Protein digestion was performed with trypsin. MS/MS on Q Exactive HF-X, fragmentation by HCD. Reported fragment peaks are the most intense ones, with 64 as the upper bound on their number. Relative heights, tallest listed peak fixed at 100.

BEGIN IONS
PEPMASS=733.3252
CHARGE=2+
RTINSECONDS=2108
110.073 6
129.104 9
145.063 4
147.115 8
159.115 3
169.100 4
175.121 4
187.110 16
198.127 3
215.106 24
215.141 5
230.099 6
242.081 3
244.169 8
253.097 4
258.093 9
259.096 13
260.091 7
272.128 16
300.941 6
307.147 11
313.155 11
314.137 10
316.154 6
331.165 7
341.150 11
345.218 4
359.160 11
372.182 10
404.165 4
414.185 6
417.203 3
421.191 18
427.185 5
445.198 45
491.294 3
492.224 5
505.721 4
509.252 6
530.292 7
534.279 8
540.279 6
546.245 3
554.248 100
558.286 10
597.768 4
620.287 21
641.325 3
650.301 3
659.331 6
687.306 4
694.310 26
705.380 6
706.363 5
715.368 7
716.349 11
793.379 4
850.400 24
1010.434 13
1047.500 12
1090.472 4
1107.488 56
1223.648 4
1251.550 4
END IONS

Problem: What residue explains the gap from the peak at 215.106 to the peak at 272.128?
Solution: Gap of 57.022 observed, consistent with residue mass 57.021 for glycine (G).

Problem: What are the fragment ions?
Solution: y9(2+) (554.248), y9 (1107.488), y5 (694.310), b2 (215.106), y7 (850.400), y3 (421.191), b3 (272.128), a2 (187.110), y8 (1010.434), y2 (307.147), b4-H2O (341.150), b4 (359.160), y1-H2O (129.104), int. PC(+57.02) (258.093), y4 (534.279), y1 (147.115), a4 (331.165), int. DGS (260.091), int. PC(+57.02)GV (414.185), int. PC(+57.02)-CO (230.099), y8(2+) (505.721), y6 (793.379), y3-NH3 (404.165), y11 (1251.550), y10(2+) (597.768), int. PC(+57.02)GVC(+57.02)L (687.306), int. GS (145.063), int. DGS-H2O (242.081)

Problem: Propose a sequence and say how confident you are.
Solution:
#1 VDGSPC(+57.02)GVC(+57.02)LNC(+57.02)K (firm, 99%)

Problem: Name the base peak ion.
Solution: At m/z 554.248 the ion is y9(2+), which denotes the last 9 residues (PCGVCLNCK), charge 2+.

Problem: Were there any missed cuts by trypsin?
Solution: It has none.

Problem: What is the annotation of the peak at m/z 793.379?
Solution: m/z: 793.379 | Ion: y6 | Description: the last 6 residues (VCLNCK), charge 1+

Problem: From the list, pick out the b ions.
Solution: b2, b3 and b4.